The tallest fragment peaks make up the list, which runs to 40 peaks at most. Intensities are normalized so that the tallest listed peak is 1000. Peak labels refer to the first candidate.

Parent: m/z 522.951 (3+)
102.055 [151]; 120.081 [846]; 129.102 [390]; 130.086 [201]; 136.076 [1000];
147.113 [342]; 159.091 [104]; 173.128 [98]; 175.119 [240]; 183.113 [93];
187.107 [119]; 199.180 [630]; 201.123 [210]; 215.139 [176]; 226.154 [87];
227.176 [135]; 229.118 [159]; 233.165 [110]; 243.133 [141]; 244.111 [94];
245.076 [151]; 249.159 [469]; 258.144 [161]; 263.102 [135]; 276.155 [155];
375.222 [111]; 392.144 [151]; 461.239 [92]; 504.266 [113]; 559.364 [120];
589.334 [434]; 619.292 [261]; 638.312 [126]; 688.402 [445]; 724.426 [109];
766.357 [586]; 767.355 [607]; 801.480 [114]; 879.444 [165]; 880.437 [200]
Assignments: 147.11 is y1, 276.16 is y2, 375.22 is y3, 504.27 is y4, 619.29 is y5, 766.36 is y6, 879.44 is y7, 226.15 is b2, 589.33 is b5, 688.40 is b6, 801.48 is b7, 129.10 is y1-18, 130.09 is y1-17, 258.14 is y2-18, 173.13 is internal SL-28, 183.11 is internal SL-18, 201.12 is internal SL, 229.12 is internal EV, 245.08 is internal DE, 263.10 is internal FD, 392.14 is internal FDE, 461.24 is internal PYSL, 102.06 is imm. E, 120.08 is imm. F, 136.08 is imm. Y
Peptide: KPYSLVLFDEVEK
Match probability: 99%
Mods: none
Calculated monoisotopic mass: 1565.8341 Da
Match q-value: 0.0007
Precursor neutral mass: 1565.831 Da
Residues whose order the peaks leave open: K1-P2, Y3-L5

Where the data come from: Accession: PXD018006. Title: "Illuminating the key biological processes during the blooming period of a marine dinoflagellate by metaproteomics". Sampled organism(s): Prorocentrum donghaiense. Experimental condition: material: cells (field phytoplankton); setting: coastal sea, dinoflagellate bloom area; extract: tryptic peptides, high-pH reversed-phase fraction. Digestion was done with trypsin. Instrument: Q Exactive HF, HCD.